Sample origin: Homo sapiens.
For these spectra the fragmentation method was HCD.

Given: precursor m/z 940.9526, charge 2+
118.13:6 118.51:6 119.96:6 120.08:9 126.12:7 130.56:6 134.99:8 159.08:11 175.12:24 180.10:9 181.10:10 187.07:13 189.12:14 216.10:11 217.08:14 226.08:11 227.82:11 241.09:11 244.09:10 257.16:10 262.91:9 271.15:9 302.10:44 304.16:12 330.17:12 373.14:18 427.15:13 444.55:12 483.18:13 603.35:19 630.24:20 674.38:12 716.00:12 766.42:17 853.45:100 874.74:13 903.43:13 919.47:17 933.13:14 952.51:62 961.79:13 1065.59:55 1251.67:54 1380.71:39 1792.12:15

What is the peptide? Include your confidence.
DADAQEN(+0.98)ALVSYSLVER
Probability: 0.99

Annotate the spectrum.
- y1, 175.12
- y2, 304.16
- y5, 603.35
- y6, 766.42
- y7, 853.45
- y8, 952.51
- y9, 1065.59
- y11, 1251.67
- y12, 1380.71
- b2, 187.07
- b3, 302.10
- b4, 373.14
- b6, 630.24
- b5-18, 483.18
- a2, 159.08

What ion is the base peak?
m/z 853.45, ion y7, the last 7 residues (SYSLVER), charge 1+.